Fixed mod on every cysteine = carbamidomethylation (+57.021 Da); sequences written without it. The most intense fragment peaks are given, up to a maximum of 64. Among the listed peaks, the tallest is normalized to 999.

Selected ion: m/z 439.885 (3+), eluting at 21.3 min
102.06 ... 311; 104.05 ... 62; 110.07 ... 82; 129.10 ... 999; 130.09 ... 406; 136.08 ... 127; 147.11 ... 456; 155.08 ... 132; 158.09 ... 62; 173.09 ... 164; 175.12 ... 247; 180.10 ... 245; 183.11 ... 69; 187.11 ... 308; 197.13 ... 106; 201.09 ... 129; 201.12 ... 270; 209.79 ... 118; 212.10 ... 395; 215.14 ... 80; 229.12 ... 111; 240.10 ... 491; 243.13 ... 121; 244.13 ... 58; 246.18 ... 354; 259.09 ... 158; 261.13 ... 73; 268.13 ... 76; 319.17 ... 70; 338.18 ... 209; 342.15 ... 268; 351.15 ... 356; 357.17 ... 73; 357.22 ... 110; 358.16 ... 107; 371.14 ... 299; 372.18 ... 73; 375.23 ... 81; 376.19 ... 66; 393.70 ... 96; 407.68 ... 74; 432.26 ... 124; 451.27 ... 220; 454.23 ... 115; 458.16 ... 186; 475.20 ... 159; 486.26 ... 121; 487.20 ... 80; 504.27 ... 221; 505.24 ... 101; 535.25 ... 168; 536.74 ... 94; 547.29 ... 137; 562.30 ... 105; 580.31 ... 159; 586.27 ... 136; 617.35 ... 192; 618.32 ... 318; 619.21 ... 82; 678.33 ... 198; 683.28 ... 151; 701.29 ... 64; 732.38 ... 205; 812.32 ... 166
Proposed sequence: QEMS(-18.01)KDLEEVK (45%); alternatively QE(-18.01)MSKDLEEVK (40%)
Too few site-determining ions to place the modification firmly.
Observed mass: 1316.633 Da
Ions assigned, taking the likeliest candidate: {"147.11": "y1", "246.18": "y2", "375.23": "y3", "504.27": "y4", "617.35": "y5", "732.38": "y6", "586.27": "b5", "701.29": "b6", "351.15": "b6++", "536.74": "b9++", "129.10": "y1-H2O", "130.09": "y1-NH3", "486.26": "y4-H2O", "240.10": "b2-H2O", "371.14": "b3-H2O", "683.28": "b6-H2O", "342.15": "b6-H2O++", "358.16": "internal DLE", "102.06": "imm E", "104.05": "imm M"}

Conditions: organism=Ursus arctos arctos. Experimental condition: material: blood plasma (EDTA); extract: 50K MWCO filter permeate. enzyme=trypsin. Instrument: Q Exactive HF, HCD.